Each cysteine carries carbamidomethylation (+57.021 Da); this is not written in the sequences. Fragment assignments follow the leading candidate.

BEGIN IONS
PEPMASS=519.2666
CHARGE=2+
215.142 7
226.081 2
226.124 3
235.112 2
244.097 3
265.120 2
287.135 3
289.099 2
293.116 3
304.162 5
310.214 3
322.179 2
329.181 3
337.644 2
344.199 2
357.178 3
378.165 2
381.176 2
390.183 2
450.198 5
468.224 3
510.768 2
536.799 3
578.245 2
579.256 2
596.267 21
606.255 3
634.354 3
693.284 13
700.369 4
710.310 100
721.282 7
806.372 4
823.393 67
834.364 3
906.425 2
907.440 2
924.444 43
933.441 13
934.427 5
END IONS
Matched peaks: {"304.16": "y2 +ER", "596.27": "y4 +EY", "710.31": "y5 +N", "823.39": "y6 +I", "924.44": "y7 +T", "215.14": "b2 +LT", "287.14": "y2-17", "450.20": "y3-17", "693.28": "y5-17", "806.37": "y6-17", "906.43": "y7-18", "310.21": "b3-18", "265.12": "int EY-28", "293.12": "int EY", "329.18": "int TIN", "357.18": "int INE"}
ID: LTINEYER
Est. probability: 99%
Also possible: none
Mods: none | Molecular formula: C45H72N12O16 | Precursor error: -0.3 ppm | Protein match: ATP-dependent RNA helicase SUV3, mitochondrial (SUV3, P32580) | Position in protein: 373-380 | Precursor neutral mass: 1036.519 Da | Order not fixed by the main ion series: E5-Y6, E7-R8

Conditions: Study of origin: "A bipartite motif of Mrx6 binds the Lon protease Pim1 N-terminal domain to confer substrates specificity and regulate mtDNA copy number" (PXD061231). The biological source of the sample is Saccharomyces cerevisiae. Experimental condition: material: mitochondria. The digestion used trypsin. What were the spectra measured on? impact II. The peak lists were processed by MaxQuant, which moves fragments of known charge to their 1+ m/z.